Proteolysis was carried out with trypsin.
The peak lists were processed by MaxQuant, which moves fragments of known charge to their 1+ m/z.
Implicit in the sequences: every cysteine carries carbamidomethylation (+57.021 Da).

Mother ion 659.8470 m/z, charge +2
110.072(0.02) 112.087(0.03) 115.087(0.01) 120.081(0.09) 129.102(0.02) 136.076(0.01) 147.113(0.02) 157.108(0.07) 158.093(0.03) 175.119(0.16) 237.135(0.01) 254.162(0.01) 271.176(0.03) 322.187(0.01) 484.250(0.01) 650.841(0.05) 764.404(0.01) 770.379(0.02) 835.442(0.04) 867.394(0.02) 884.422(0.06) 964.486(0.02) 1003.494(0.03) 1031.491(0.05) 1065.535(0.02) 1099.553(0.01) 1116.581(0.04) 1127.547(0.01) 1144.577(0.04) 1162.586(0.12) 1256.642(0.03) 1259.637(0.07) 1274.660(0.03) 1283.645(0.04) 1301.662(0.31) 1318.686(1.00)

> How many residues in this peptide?
It contains 12 residues.

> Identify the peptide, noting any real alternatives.
RPTEASAGNFLR
Confidence in the match: 99%
Also possible: nothing close

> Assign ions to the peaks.
175.12: y1; 764.40: y7; 835.44: y8; 964.49: y9; 1065.54: y10; 1162.59: y11; 254.16: b2; 484.25: b4; 770.38: b8; 884.42: b9; 1031.49: b10; 1144.58: b11; 157.11: y1-H2O; 158.09: y1-NH3; 271.18: y2-NH3; 237.14: b2-NH3; 867.39: b9-NH3; 1127.55: b11-NH3; 1003.49: a10; 1116.58: a11; 650.84: precursor-H2O++; 1318.69: precursor; 112.09: imm R-NH3; 120.08: imm F

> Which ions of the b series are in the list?
b2, b4, b8, b9, b10 and b11.

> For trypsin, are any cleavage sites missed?
No missed cleavages.